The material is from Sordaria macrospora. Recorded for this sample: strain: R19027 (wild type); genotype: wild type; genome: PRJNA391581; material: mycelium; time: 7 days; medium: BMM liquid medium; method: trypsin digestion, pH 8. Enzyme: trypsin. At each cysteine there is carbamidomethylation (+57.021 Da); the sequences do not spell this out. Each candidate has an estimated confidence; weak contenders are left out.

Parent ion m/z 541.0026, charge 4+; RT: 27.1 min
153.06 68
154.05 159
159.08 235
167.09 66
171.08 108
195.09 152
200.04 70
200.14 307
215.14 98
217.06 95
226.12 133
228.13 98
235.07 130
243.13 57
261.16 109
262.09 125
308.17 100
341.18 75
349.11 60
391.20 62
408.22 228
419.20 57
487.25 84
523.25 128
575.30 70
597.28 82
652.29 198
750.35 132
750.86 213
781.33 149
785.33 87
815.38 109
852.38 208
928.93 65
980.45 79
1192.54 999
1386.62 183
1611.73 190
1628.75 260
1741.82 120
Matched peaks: 261.16 y2, 408.22 y3, 523.25 y4, 652.29 y5, 781.33 y6, 852.38 y7, 980.45 y8, 1192.54 y10, 1386.62 y12, 750.35 y13 2+, 1628.75 y14, 1741.82 y15, 159.08 b2, 391.20 y3-NH3, 1611.73 y14-NH3, 167.09 int. GH-CO, 195.09 int. GH, 200.14 int. KA, 215.14 int. LE-CO, 217.06 int. SM(ox)-H2O, 228.13 int. NL, 235.07 int. SM(ox), 243.13 int. LE, 262.09 int. M(ox)N, 308.17 int. LGH, 341.18 int. PDK, 349.11 int. SM(ox)N
Matches:
  ASM(ox)NLELGHPDKAEEDFNK (near certain, 99%)
Molecular formula: C91H141N25O34S
Error: +0.9 ppm
Cleavages seen: 13 of 18
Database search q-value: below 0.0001
Protein match: TOM70 protein (SMACR_07824, A0A8S8ZQ78)
Location: 381-399
Measured neutral mass: 2159.981 Da